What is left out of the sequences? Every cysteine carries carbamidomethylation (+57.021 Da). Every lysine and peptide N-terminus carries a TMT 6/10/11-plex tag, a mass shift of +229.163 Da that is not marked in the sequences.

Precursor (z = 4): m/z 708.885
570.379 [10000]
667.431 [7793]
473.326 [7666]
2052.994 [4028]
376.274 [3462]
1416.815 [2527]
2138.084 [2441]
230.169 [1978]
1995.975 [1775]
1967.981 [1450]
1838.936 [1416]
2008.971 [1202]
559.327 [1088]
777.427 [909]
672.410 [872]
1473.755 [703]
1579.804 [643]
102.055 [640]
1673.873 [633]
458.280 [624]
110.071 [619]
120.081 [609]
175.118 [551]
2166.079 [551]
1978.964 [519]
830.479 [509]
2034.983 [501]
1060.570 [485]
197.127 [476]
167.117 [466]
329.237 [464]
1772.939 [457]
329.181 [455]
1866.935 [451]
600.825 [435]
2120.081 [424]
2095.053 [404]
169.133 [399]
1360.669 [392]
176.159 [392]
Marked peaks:
376.274: y1
473.326: y2
570.379: y3
667.431: y4
600.825: y9++
1360.669: y10
1473.755: y11
1673.873: y13
1772.939: y14
329.237: b1
458.280: b2
559.327: b3
672.410: b4
830.479: b6
1060.570: b8
1995.975: b16
2052.994: b17
2166.079: b18
2034.983: b17-H2O
1967.981: a16
2138.084: a18
169.133: internal-PV-CO
197.127: internal-PV
102.055: imm. E
230.169: cleaved tag
Leading candidate: VETLTGTEVSIICPVEGLPPPK, carrying a calcium ion in place of two protons (+37.947 Da) at an undetermined site [90%]
Precursor neutral mass: 2831.511 Da

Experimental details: The sample material stems from Nematostella vectensis. Digestion enzyme: trypsin. The measurements were made on Q Exactive.